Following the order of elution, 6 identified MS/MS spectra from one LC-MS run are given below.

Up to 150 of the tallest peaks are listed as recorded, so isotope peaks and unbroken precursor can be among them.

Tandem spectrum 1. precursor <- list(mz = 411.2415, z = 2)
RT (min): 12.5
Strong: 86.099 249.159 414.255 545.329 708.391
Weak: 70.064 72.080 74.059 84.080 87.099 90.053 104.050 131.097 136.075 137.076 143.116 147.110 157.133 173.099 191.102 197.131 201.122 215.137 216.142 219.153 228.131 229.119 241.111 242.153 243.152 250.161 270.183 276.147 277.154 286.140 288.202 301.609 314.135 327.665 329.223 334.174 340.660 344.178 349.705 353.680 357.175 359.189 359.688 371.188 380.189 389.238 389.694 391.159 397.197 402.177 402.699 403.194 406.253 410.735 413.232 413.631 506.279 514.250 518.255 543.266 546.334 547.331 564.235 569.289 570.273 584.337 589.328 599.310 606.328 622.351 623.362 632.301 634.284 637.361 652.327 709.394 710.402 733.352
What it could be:
1. IYGVLEK, probability 95%
Mods: none
Chemical formula: C39H64N8O11
Share of listed intensity explained: 40%
Species: Methylotuvimicrobium alcaliphilum
Peak assignments: y(1) = 147.11, y(3) = 389.24, y(5) = 545.33, y(6) = 708.39, b(2) = 277.15, b(3) = 334.17, a(2) = 249.16, internal-GVL = 270.18, imm V = 72.08, imm K-NH3 = 84.08, imm Y = 136.08, imm Y 13C = 137.08, a(2) 13C = 250.16, y(5) 13C = 546.33, y(6) 13C = 709.39, y(6) 13C2 = 710.40

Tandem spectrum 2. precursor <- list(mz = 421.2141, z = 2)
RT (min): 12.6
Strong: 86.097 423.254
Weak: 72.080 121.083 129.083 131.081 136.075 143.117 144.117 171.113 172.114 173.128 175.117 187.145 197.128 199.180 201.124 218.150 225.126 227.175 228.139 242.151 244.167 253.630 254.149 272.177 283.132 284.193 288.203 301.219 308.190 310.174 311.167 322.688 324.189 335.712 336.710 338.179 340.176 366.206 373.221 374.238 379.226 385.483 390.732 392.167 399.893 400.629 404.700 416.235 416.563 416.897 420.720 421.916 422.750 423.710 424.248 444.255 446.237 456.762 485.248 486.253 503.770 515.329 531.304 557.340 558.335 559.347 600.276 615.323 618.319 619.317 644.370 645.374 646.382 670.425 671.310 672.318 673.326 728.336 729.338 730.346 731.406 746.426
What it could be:
1. IGADFYR, probability 99%
Mods: none
Chemical formula: C39H56N10O11
Share of listed intensity explained: 29%
Species: Methylotuvimicrobium alcaliphilum
Peak assignments: y(1) = 175.12, y(2) = 338.18, y(3) = 485.25, y(4) = 600.28, y(5) = 671.31, y(6) = 728.34, b(2) = 171.11, b(3) = 242.15, a(2) = 143.12, imm L/I = 86.10, imm Y = 136.08, b(2) 13C = 172.11, y(3) 13C = 486.25, y(5) 13C = 672.32, y(5) 13C2 = 673.33, y(6) 13C = 729.34, y(6) 13C2 = 730.35

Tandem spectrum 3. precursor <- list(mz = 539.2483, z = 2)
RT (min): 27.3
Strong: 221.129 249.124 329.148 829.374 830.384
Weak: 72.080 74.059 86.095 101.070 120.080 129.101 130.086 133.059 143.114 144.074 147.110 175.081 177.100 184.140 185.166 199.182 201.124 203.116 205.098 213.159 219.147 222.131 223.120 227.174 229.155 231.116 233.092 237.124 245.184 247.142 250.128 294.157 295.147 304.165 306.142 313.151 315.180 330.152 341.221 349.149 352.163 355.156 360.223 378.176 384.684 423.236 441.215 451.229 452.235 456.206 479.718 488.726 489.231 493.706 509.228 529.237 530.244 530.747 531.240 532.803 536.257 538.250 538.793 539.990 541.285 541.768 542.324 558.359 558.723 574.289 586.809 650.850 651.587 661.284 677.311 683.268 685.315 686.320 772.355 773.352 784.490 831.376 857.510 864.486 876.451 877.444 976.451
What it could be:
1. TFGSFDEFK, probability 95%
Mods: none
Chemical formula: C51H68N10O16
Share of listed intensity explained: 49%
Species: Methylotuvimicrobium alcaliphilum
Peak assignments: y(5) = 685.32, y(6) = 772.36, y(7) = 829.37, y(8) = 976.45, y(8)²⁺ = 488.73, b(2) = 249.12, b(3) = 306.14, y(1)-H2O = 129.10, y(1)-NH3 = 130.09, y(8)-H2O²⁺ = 479.72, b(2)-H2O = 231.12, a(1) = 74.06, a(2) = 221.13, internal-FG = 205.10, imm F = 120.08, a(2) 13C = 222.13, b(2) 13C = 250.13, y(5) 13C = 686.32, y(6) 13C = 773.35, y(7) 13C = 830.38

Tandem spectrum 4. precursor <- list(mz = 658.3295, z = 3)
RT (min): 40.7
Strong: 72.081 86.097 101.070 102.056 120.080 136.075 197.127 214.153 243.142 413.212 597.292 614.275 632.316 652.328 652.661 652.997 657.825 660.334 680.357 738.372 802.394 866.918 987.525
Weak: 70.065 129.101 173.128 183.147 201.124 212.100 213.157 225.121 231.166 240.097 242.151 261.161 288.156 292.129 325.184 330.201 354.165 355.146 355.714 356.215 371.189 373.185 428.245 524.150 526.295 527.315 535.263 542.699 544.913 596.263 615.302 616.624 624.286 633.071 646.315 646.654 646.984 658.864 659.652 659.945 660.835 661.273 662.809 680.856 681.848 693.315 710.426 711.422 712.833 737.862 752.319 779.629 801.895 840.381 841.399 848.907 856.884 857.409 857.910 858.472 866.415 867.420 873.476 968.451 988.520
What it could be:
1. QLEQDPFQNYLALHEK, probability 99%
Mods: none
Chemical formula: C89H133N23O28
Share of listed intensity explained: 56%
Species: Methylotuvimicrobium alcaliphilum
Peak assignments: y(3) = 413.21, y(4) = 526.30, y(6) = 710.43, y(6)²⁺ = 355.71, y(7) = 873.48, y(8) = 987.53, y(11)²⁺ = 680.36, y(12)²⁺ = 737.86, y(13)²⁺ = 801.90, y(14)²⁺ = 866.42, b(2) = 242.15, b(3) = 371.19, b(5) = 614.28, y(1)-H2O = 129.10, y(7)-H2O²⁺ = 428.25, y(14)-H2O²⁺ = 857.41, b(2)-NH3 = 225.12, b(3)-NH3 = 354.17, b(5)-H2O = 596.26, b(6)-H2O = 693.32, b(7)-H2O = 840.38, b(8)-H2O = 968.45, a(1) = 101.07, a(2) = 214.15, prec-H2O³⁺ = 652.33, prec-NH3³⁺ = 652.66, internal-PFQ = 373.19, imm P = 70.07, imm L/I = 86.10, imm E = 102.06, imm F = 120.08, imm Y = 136.08, y(6)²⁺ 13C = 356.22, prec-NH3³⁺ 13C = 653.00, y(11)²⁺ 13C = 680.86, y(13)²⁺ 13C = 802.39, y(14)-H2O²⁺ 13C = 857.91, y(14)²⁺ 13C = 866.92, y(14)²⁺ 13C2 = 867.42, y(8) 13C = 988.52

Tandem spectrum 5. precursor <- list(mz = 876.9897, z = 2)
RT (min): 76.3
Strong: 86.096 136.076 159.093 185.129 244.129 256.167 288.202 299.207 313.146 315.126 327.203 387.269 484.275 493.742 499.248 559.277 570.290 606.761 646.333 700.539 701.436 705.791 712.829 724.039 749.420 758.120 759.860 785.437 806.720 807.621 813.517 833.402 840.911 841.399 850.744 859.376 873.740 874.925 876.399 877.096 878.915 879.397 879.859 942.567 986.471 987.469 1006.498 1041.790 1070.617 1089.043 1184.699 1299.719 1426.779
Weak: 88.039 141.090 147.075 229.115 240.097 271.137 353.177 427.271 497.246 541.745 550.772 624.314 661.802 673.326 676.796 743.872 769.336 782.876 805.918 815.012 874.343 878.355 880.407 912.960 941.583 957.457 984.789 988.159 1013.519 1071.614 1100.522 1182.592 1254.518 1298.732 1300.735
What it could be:
1. ALAAQDIEQIEAIVLR, probability 99%
Mods: none
Chemical formula: C77H133N21O25
Share of listed intensity explained: 28%
Species: Methylotuvimicrobium alcaliphilum
Peak assignments: y(2) = 288.20, y(3) = 387.27, y(7) = 813.52, y(8) = 941.58, y(9) = 1070.62, y(11) = 1298.73, y(12) = 1426.78, y(13)²⁺ = 749.42, b(2) = 185.13, b(3) = 256.17, b(4) = 327.20, b(6) = 570.29, b(11) = 1182.59, a(4) = 299.21, internal-IEQI = 484.28, imm L/I = 86.10, imm D = 88.04, y(9) 13C = 1071.61

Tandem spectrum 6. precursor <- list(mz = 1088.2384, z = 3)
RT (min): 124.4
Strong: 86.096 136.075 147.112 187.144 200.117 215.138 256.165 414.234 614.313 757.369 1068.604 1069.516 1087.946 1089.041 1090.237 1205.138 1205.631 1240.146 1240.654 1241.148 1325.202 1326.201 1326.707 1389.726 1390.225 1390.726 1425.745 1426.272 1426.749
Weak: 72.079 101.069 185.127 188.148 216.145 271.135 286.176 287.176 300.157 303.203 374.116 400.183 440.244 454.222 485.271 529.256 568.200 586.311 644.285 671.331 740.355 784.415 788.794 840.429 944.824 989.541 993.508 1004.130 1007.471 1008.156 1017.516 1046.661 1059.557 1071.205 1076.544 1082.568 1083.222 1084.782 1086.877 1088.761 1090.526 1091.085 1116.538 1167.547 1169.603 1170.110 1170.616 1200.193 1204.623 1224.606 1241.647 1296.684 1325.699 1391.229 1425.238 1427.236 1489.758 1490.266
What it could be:
1. TIAQAEGLAAMDIVIDHVIEIVVEDEEIVK, probability 90%
Mods: none
Chemical formula: C144H240N34O49S
Share of listed intensity explained: 55%
Species: Methylotuvimicrobium alcaliphilum
Peak assignments: y(1) = 147.11, y(9) = 1059.56, y(17)²⁺ = 989.54, y(21)²⁺ = 1204.62, y(22)²⁺ = 1240.15, y(23)²⁺ = 1296.68, y(24)²⁺ = 1325.20, y(25)²⁺ = 1389.73, y(26)²⁺ = 1425.24, b(2) = 215.14, b(3) = 286.18, b(4) = 414.23, b(5) = 485.27, b(6) = 614.31, b(7) = 671.33, b(8) = 784.42, a(2) = 187.14, prec-NH3³⁺ = 1082.57, internal-IA = 185.13, internal-LAA = 256.17, internal-EGL = 300.16, internal-EDE = 374.12, internal-AQAE = 400.18, imm V = 72.08, imm L/I = 86.10, imm Q = 101.07, a(2) 13C = 188.15, y(22)²⁺ 13C = 1240.65, y(22)²⁺ 13C2 = 1241.15, y(22)²⁺ 13C3 = 1241.65, y(24)²⁺ 13C = 1325.70, y(24)²⁺ 13C2 = 1326.20, y(24)²⁺ 13C3 = 1326.71, y(25)²⁺ 13C = 1390.23, y(25)²⁺ 13C2 = 1390.73, y(25)²⁺ 13C3 = 1391.23, y(26)²⁺ 13C = 1425.75

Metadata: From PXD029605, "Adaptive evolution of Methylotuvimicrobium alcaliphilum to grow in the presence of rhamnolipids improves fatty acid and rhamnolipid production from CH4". Material from Methylotuvimicrobium alcaliphilum 20Z was analysed. Batch cultures in 10 ml Pi medium (3% NaCl) under methane:air at 30°C; cells harvested at 24 and 48 h, stored at −80°C; whole-proteome digestion and LC-MS/MS per published protocol; label-free NSAF quantification. The sample: material: cells; medium: Pi medium with methane. Protein cleavage by trypsin. Acquired on 6550 iFunnel Q-TOF LC/MS.